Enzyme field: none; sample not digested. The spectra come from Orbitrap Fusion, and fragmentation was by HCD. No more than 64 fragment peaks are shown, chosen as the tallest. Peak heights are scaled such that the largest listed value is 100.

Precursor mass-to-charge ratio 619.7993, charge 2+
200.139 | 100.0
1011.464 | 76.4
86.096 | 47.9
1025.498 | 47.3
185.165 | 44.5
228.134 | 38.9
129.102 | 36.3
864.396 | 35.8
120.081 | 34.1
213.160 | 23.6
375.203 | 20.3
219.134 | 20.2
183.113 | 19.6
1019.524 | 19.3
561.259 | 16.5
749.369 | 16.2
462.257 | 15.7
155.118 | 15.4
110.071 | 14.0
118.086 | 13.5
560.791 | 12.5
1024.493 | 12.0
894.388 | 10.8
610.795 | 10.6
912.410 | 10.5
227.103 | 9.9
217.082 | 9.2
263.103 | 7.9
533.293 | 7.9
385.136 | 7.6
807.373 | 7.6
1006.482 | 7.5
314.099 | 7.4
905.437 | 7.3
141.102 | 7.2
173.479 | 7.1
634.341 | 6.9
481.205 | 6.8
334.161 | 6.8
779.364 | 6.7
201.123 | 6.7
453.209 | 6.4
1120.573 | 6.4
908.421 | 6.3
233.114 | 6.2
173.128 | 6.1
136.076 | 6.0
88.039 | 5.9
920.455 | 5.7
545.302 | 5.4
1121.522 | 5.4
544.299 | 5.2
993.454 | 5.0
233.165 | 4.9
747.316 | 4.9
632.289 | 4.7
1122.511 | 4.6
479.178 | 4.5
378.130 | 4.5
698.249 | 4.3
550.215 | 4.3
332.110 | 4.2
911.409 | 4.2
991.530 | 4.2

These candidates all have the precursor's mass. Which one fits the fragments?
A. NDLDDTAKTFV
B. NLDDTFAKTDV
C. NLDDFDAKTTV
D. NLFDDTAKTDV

The peptide is NLFDDTAKTDV (D). The b and y ion matches total 3 for A, 11 for B, 7 for C and 15 for D.

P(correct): 0.99
Matched peaks:
mz,ion
86.096,Imm-L/I
88.039,Imm-D
118.086,y1
120.081,Imm-F
200.139,a2
217.082,int. DT
228.134,b2
233.114,y2
263.103,int. FD
314.099,int. DDT-H2O
332.110,int. DDT
334.161,y3
375.203,b3
378.130,int. FDD
462.257,y4
479.178,int. FDDT
533.293,y5
561.259,b10(2+)
610.795,precursor-H2O(2+)
634.341,y6
749.369,y7
864.396,y8
905.437,b8
993.454,y9-H2O
1006.482,b9
1011.464,y9
1121.522,b10